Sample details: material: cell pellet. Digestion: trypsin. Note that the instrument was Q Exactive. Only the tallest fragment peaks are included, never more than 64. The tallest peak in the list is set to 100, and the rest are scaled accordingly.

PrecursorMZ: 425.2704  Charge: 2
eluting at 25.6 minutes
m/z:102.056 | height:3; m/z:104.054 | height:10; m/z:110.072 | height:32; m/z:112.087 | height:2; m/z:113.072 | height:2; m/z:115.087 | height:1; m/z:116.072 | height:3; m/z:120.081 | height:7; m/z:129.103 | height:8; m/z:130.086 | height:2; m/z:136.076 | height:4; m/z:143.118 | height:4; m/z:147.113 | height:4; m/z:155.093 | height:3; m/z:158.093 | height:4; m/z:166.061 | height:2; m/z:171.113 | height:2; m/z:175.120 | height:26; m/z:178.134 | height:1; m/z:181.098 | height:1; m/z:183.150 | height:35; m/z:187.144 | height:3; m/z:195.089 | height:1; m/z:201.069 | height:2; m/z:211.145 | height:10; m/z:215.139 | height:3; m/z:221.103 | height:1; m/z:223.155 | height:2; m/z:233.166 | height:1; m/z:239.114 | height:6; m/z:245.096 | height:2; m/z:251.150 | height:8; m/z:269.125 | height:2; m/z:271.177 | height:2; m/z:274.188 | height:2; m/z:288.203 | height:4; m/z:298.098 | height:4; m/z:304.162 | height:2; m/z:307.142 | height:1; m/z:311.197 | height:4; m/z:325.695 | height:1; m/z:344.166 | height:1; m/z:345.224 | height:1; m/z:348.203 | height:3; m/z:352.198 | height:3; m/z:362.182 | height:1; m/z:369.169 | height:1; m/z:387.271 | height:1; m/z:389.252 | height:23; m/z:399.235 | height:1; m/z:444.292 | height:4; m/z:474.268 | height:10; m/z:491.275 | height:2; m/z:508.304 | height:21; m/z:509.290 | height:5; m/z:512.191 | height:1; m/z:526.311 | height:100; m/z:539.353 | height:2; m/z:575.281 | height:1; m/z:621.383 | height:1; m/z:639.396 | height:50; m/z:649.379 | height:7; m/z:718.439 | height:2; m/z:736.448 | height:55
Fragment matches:
ion	m/z
immonium H	110.072
immonium R-NH3	112.087
y1-NH3	158.093
y1	175.120
a2	183.150
int TL-CO	187.144
b2	211.145
int TL	215.139
int HT-H2O	221.103
int LH-CO	223.155
int HT	239.114
int LH	251.150
y2-NH3	271.177
y2	288.203
y5-H2O^2	311.197
int PLH	348.203
int LHT	352.198
y3	389.252
y4-H2O	508.304
y4-NH3	509.290
y4	526.311
y5-H2O	621.383
y5	639.396
y6-H2O	718.439
y6	736.448
Best hit: IPLHTLR
Probability: 0.99
Mods: none
Error: +3.6 ppm
Order not fixed by the main ion series: none